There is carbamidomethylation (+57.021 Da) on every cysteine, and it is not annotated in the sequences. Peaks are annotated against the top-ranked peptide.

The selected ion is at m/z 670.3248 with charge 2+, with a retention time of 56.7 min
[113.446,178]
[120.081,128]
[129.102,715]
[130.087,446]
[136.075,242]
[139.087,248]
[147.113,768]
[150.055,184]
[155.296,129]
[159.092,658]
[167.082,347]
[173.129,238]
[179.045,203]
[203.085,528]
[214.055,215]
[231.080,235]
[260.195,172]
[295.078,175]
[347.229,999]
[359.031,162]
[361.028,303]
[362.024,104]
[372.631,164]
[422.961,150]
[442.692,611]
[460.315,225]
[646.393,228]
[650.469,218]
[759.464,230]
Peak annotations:
* 147.113 = y1 +K
* 260.195 = y2 +L
* 347.229 = y3 +S
* 460.315 = y4 +I
* 646.393 = y5 +W
* 295.078 = b2 +M(ox)M(ox)
* 129.102 = y1-H2O
* 130.087 = y1-NH3
* 231.080 = b2-CH4SO
* 159.092 = imm(W)
Best candidate: M(ox)M(ox)GDNIWISLK [99%]
Theoretical neutral mass: 1338.6312 Da | Share of listed intensity explained: 50% | Bonds covered: 6 of 10 | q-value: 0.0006 | Precursor neutral mass: 1338.635 Da | Residues the ladder does not order: G3-I6

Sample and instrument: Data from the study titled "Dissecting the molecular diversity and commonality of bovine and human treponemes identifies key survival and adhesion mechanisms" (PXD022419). Sample details: material: cell pellet. Proteolytic enzyme: trypsin. Mass spectrometer used: Q Exactive.